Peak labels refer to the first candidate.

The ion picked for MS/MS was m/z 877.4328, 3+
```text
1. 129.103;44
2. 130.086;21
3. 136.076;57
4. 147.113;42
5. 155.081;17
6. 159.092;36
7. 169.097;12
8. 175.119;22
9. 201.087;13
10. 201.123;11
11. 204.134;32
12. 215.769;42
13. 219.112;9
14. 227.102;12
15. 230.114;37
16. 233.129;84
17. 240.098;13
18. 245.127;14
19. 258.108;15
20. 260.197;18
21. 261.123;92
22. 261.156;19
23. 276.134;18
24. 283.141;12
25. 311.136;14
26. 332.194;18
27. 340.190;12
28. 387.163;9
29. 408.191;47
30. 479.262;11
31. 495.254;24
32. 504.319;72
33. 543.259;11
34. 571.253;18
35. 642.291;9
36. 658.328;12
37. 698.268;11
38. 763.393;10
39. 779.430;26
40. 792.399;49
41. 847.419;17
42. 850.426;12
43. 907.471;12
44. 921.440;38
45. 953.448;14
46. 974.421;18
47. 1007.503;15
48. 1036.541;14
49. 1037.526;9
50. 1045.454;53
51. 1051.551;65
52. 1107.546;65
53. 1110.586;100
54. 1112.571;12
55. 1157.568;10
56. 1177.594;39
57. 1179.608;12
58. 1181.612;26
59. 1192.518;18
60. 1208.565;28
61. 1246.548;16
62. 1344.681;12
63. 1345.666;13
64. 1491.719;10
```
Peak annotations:
147.113	y1 +K
204.134	y2 +G
332.194	y3 +Q
479.262	y4 +F
792.399	y7 +GQQ
921.440	y8 +E
1208.565	y10 +TW
230.114	b2 +TQ
763.393	b7
129.103	y1-H2O
130.086	y1-NH3
136.076	immonium Y
159.092	immonium W
Possible sequences:
1. TQLGSIYIDASC[+57.0215]LTWEGQQFQGK 90%
Error: +10.8 ppm; Matched intensity: 25%; Bonds covered: 9 of 22; Protein's organism: Danio rerio; Measured neutral mass: 2629.277 Da; Stretches of unproven order: T1-Q2, L3-Y7, I8-L13, T14-W15, G17-Q19

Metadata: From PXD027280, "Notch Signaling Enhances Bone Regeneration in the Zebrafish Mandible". The analysed material came from Danio rerio. The study asks how Notch signaling affects bone regeneration after mandibular injury in zebrafish, using pharmacological Notch inhibition and conditional transgenic Notch stimulation. Proteomics of the regenerating mandible tissue was used to examine how Notch shapes the metabolic landscape of the callus. Sample details: material: regenerating mandible tissue. The protease used was trypsin. Acquisition instrument: Q Exactive HF. Charge deconvolution was applied to those fragments whose charge was readable.